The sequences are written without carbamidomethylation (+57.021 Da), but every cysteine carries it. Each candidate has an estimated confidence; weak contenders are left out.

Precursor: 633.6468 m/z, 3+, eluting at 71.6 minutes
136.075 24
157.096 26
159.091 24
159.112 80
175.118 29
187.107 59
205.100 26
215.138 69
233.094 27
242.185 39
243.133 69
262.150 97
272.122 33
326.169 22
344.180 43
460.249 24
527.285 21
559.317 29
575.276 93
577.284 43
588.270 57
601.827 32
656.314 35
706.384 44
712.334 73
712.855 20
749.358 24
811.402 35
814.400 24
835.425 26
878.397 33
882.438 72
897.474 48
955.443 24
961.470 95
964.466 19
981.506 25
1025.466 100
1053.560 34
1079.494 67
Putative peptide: IETMLGDSAVAVHPTDSR
Chance of being right: 99%
Calculated mass: 1897.9204 Da | Error: -0.9 ppm | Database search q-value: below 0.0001 | Species: Sparus aurata | Order taken from the database: I1-E2, G6-A9, P14-D16
Explained peaks:
  175.118 y1
  215.138 a2
  243.133 b2
  262.150 y2
  326.169 b3-H2O
  344.180 b3
  575.276 y5
  656.314 y13^2+
  712.334 y6
  712.855 y14^2+
  811.402 y7
  882.438 y8
  981.506 y9

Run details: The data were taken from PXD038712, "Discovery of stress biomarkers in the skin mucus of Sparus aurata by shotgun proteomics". This one is from Sparus aurata. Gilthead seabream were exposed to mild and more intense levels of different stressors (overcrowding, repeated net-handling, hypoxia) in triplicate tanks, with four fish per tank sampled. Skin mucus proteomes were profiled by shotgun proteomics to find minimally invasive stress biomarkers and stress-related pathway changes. Proteins were cut into peptides with trypsin. Acquired on Q Exactive.